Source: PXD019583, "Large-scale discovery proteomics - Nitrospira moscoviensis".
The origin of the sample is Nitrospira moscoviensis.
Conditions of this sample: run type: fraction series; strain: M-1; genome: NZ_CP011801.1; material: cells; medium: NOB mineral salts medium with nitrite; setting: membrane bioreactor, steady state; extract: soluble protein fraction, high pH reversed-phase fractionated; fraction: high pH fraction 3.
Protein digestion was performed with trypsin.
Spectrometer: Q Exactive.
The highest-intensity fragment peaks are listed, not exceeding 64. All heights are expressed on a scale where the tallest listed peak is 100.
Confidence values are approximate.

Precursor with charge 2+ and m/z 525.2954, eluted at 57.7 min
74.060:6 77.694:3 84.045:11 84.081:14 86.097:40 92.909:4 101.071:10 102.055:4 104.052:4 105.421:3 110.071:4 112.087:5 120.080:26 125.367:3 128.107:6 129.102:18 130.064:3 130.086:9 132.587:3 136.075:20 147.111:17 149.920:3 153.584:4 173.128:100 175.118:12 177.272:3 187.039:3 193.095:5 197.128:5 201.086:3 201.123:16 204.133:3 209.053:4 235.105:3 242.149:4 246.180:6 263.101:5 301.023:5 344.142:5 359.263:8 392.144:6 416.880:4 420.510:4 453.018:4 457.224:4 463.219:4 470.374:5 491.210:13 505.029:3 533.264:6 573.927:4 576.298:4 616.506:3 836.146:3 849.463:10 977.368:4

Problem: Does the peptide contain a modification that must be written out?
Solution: None.

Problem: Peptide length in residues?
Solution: The peptide is 9 residues long.

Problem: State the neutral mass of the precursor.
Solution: Subtract 1.00728 from the m/z and multiply the result by 2: 1048.576 Da.

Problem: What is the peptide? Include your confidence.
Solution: TVFDEVIVK [very high]

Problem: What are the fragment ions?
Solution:
a1 74.060
immonium E-18 84.045
immonium K-17 84.081
immonium L/I 86.097
immonium E 102.055
immonium F 120.080
y1-18 129.102
y1-17 130.086
y1 147.111
a2 173.128
b2 201.123
FD-28 internal 235.105
y2 246.180
FD internal 263.101
DEV internal 344.142
y3 359.263
FDE internal 392.144
DEVI internal 457.224
b4 463.219
VFDE internal 491.210
y7 849.463

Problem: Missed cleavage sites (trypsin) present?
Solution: The peptide contains none.

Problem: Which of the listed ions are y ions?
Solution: y1, y2, y3 and y7.

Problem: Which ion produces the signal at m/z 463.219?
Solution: The ion b4 gives the peak at m/z 463.219; it corresponds to the first 4 residues (TVFD), charge 1+.